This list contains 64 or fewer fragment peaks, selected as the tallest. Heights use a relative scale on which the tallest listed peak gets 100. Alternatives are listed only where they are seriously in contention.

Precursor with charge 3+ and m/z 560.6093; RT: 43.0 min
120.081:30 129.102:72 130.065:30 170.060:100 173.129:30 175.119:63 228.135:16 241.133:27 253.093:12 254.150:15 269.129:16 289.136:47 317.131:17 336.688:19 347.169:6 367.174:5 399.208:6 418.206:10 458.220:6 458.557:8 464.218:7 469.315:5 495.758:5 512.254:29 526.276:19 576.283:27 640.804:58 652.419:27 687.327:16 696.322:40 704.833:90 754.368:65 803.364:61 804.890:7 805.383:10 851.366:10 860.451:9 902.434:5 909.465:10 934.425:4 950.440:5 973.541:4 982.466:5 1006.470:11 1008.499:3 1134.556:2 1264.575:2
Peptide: ATVQEQPERDFFGR
Reliability: 0.99
Chemical formula: C73H110N22O24
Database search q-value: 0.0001
Protein: Chromosome transmission fidelity protein 18 homolog (Chtf18, Q8BIW9)
Taxon: Mus musculus
Residues the ladder does not order: T2-V3, R9-D10, F11-G13
Interpreted peaks: {"y1+": 175.12, "y4+": 526.28, "y6++": 399.21, "y8++": 512.25, "y9++": 576.28, "y10++": 640.80, "y11++": 704.83, "y13++": 804.89, "b7+": 754.37, "y8-NH3+": 1006.47, "y11-NH3++": 696.32, "b3-H2O+": 254.15, "internal-VQ": 228.14, "immonium F": 120.08}

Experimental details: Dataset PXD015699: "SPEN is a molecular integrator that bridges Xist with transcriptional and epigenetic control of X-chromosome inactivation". Organism(s): Mus musculus. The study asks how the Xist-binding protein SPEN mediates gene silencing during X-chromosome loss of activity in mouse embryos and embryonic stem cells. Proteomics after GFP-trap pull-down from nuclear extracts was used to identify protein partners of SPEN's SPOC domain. Experimental condition: material: nuclear extract; extract: GFP-trap immunoprecipitate. Digested with trypsin. Tandem mass spectra were obtained on Q Exactive HF-X by means of HCD fragmentation.